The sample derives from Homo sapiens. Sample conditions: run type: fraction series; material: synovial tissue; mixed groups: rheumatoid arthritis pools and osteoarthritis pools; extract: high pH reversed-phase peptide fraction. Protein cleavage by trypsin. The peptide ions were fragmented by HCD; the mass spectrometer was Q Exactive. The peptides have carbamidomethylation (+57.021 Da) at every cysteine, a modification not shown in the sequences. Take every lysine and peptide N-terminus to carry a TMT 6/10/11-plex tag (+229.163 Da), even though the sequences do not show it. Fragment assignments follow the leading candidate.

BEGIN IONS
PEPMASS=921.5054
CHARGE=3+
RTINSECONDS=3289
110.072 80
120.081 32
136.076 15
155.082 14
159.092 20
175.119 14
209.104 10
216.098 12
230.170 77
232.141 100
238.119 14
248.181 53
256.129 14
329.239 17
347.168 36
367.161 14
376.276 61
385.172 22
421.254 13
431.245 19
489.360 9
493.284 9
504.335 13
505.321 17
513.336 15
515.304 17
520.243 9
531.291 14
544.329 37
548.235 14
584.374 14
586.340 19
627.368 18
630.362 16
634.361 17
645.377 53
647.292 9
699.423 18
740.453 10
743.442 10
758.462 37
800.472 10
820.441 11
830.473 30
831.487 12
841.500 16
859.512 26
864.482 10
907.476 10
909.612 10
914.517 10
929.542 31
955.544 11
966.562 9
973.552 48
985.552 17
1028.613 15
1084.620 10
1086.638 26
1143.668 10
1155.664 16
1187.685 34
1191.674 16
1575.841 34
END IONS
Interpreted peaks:
175.12	y1
232.14	y2
347.17	y3
531.29	y5
630.36	y6
743.44	y7
830.47	y8
929.54	y9
1028.61	y10
1191.67	y11
1575.84	y15
431.25	b2
544.33	b3
645.38	b4
758.46	b5
859.51	b6
973.55	b7
1086.64	b8
1187.69	b9
627.37	b4-H2O
740.45	b5-H2O
841.50	b6-H2O
955.54	b7-H2O
155.08	internal PG
216.10	internal TN
238.12	internal TPG-H2O
256.13	internal TPG
385.17	internal PGTE
548.24	internal PGTEY
136.08	immonium Y
230.17	intact tag
Putative peptide: NSITLTNLTPGTEYVVSIVALN[Deamidated]GR, firm, 99%
Modified residues: deamidation on N22; Monoisotopic mass: 2761.5065 Da; Error: -4.4 ppm; Matched intensity: 58%; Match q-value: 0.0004; Species: Homo sapiens; Stretches of unproven order: N1-S2, P10-E13, A20-L21